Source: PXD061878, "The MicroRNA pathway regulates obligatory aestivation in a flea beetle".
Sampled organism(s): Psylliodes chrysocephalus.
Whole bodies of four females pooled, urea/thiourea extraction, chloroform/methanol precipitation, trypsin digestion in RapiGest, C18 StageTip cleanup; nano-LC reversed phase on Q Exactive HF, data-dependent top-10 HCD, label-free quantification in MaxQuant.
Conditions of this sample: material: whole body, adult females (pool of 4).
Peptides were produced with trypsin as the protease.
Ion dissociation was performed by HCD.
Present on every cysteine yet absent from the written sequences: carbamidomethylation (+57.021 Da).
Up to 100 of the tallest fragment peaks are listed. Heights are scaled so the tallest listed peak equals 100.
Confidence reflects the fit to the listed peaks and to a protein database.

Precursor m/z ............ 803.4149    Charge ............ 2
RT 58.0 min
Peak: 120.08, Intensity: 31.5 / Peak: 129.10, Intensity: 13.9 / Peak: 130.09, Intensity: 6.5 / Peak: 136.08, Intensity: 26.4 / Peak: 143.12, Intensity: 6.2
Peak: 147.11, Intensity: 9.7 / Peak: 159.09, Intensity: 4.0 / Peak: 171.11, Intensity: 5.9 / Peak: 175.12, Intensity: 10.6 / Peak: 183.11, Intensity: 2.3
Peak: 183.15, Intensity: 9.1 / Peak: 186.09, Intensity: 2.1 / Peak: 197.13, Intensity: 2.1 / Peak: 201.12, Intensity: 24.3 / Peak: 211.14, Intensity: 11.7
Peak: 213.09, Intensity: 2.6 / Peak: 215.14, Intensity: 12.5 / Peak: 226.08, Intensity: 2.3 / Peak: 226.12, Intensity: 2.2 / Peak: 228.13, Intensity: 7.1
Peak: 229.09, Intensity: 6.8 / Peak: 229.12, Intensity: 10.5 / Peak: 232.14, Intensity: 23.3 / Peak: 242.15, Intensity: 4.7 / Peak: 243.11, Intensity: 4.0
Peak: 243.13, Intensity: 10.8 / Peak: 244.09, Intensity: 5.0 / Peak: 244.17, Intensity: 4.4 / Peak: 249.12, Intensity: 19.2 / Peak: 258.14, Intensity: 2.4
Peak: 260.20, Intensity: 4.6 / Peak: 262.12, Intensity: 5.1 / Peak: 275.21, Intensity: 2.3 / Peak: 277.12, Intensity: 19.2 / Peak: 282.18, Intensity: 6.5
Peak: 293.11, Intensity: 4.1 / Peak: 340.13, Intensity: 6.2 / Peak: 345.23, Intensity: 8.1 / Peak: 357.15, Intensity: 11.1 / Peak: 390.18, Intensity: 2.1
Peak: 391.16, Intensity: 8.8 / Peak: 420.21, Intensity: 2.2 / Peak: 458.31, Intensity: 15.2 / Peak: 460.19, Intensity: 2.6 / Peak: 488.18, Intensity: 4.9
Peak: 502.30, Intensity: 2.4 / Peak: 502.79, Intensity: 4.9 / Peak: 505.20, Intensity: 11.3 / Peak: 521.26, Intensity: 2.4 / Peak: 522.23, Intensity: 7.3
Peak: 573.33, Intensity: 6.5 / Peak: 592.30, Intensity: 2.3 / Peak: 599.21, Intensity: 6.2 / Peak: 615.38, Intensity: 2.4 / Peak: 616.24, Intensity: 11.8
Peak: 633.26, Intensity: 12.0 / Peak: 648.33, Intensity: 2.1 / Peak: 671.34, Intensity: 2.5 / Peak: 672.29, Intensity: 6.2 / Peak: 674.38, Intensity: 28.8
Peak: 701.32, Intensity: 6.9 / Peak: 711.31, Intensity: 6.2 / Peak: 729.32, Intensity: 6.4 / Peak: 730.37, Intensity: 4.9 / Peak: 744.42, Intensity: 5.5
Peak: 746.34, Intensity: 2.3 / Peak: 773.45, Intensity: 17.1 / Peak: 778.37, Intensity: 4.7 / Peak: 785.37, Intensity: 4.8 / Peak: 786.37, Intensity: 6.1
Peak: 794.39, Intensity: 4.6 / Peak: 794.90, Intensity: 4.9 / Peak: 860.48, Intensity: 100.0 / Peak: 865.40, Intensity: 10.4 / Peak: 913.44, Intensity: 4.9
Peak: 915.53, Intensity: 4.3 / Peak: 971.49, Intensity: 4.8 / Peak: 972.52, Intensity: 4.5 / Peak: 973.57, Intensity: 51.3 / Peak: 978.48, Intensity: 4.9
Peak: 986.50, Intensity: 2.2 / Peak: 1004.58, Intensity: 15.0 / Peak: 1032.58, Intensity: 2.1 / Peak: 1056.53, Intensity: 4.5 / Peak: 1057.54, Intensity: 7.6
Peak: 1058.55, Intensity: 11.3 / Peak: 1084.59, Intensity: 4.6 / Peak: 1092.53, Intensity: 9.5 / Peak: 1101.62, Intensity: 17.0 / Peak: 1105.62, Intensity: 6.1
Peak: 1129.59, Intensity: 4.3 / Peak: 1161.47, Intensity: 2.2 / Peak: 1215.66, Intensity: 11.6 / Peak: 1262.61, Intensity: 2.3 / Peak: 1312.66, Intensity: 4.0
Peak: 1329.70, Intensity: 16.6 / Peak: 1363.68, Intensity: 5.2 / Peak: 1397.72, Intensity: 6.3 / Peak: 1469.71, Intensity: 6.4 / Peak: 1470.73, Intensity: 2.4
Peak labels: 175.12 -> y1+, 232.14 -> y2+, 345.23 -> y3+, 458.31 -> y4+, 573.33 -> y5+, 674.38 -> y6+, 773.45 -> y7+, 860.48 -> y8+, 973.57 -> y9+, 1101.62 -> y10+, 1215.66 -> y11+, 1329.70 -> y12+, 277.12 -> b2+, 391.16 -> b3+, 505.20 -> b4+, 633.26 -> b5+, 746.34 -> b6+, 1084.59 -> y10-NH3+, 1312.66 -> y12-NH3+, 488.18 -> b4-NH3+, 616.24 -> b5-NH3+, 729.32 -> b6-NH3+, 249.12 -> a2+, 794.90 -> precursor-NH3++, 143.12 -> IG-CO internal, 171.11 -> IG internal, 183.11 -> IS-H2O internal, 201.12 -> IS internal, 226.08 -> EN-H2O internal, 229.09 -> NN internal, 229.12 -> DL internal, 242.15 -> QI internal, 243.11 -> NQ internal, 244.09 -> EN internal, 357.15 -> NNQ internal, 120.08 -> imm F
Interpretation: FENNQISVTDLIGR
ID confidence: 0.99
PTMs: none
Formula: C69H112N20O24
Error: -0.4 ppm
Share of listed intensity explained: 59%
Protein's organism: Psylliodes chrysocephalus